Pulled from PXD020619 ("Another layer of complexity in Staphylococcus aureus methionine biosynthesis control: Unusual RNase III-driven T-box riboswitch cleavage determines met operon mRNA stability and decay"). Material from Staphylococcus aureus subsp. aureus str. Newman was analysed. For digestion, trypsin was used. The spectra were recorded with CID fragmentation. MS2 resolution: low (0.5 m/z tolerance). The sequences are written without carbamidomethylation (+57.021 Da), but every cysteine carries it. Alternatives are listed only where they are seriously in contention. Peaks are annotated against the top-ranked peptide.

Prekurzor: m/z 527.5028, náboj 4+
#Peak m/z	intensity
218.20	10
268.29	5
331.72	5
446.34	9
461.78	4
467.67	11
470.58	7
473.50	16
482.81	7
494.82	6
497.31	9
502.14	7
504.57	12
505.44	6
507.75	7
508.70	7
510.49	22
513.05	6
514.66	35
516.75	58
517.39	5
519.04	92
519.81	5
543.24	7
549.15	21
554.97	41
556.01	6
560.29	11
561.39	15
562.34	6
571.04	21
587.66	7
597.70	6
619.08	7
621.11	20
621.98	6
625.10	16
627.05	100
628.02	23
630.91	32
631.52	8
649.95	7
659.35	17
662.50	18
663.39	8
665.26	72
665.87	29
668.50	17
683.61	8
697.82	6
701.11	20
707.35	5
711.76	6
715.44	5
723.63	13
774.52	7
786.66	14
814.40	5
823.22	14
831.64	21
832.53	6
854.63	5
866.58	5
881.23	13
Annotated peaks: y2+ (218.20), y4+ (446.34), y12+++ (467.67), y13+++ (516.75), b14+++ or y14+++ (554.97), b5+ (560.29), y5+ (561.39), y5+ isotope (562.34), y10++ (571.04), y16+++ or y11++ (627.05), b16+++ (630.91), b11++ (649.95), y6+ (662.50), y6+ isotope (663.39), y17+++ (665.26), y12++ (701.11), b6+ (707.35), b12++ (723.63), b14++ (831.64), y8+ (866.58), b15++ (881.23)
Match: NDSKDFFLHHGFTDVEAK
Reliability: very high
Mods: none; Calculated monoisotopic mass: 2105.9807 Da; Precursor error: +0.7 ppm; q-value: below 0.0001; From protein: Uncharacterized N-acetyltransferase SAV1176 (SAV1176, Q931T2); Precursor neutral mass: 2105.982 Da; Order not fixed by the main ion series: D2-D5, F7-L8, A17-K18